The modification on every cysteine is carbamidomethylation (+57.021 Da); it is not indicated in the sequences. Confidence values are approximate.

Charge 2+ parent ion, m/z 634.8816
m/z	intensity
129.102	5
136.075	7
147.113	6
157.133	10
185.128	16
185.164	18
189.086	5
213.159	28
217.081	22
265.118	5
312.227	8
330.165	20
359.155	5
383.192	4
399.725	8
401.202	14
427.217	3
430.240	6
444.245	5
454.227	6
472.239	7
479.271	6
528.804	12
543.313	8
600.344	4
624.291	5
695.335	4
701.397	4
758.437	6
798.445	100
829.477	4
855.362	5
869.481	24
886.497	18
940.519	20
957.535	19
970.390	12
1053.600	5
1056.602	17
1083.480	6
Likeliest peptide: IVVAGASKPAVEK (99%)
Modified residues: none | Calculated monoisotopic mass: 1267.7500 Da | Error: -1.1 ppm | Intensity explained: 32% | Cleavages seen: 7 of 12 | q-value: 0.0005 | Order not fixed by the main ion series: I1-V2, S7-K8, P9-E12
Fragment annotation:
147.113  y1
543.313  y5
758.437  y7
829.477  y8
886.497  y9
957.535  y10
479.271  y10^2
1056.602  y11
528.804  y11^2
213.159  b2
312.227  b3
129.102  y1-18
185.164  a2

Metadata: Digestion of the proteins employed trypsin. These are HCD spectra acquired on Orbitrap Exploris 480.